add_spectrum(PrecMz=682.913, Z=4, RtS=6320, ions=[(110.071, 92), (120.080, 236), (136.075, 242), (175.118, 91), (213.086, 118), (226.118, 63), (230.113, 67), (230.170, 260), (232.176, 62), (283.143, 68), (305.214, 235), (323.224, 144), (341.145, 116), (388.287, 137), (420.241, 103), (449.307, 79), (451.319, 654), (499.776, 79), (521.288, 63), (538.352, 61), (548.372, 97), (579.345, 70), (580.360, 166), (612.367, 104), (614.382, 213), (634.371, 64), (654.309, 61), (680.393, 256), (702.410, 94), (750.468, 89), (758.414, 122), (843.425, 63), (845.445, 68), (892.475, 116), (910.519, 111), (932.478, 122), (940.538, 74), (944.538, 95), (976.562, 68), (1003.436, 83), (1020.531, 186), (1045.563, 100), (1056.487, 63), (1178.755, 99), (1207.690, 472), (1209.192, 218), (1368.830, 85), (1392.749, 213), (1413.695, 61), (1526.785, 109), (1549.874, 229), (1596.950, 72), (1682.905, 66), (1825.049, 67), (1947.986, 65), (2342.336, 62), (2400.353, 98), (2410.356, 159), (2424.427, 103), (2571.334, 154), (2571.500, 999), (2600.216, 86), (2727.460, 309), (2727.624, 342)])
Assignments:
451.32  y1 +K(+304.21)
580.36  y2 +E
750.47  y4 +GL
499.78  y6++ +PE(+21.98)
1549.87  y11
420.24  b1 +(+304.21)-D
521.29  b2 +T
634.37  b3 +I
305.21  whole tag
Peptide: (+304.21)-DTIIK(+304.21)PLLVEPEGLEK(+304.21) plus a sodium ion in place of a proton (+21.982 Da), site not determined
Confidence: good, 90%
Alternatives: none close
Protein's organism: Bos taurus

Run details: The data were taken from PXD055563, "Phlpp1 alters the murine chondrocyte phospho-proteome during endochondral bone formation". Organism: Mus musculus. Conditions of this sample: material: chondrocytes; extract: total protein (unenriched); fraction: 09. Proteins were subjected to digestion with trypsin. Mass spectrometer: Orbitrap Fusion Lumos.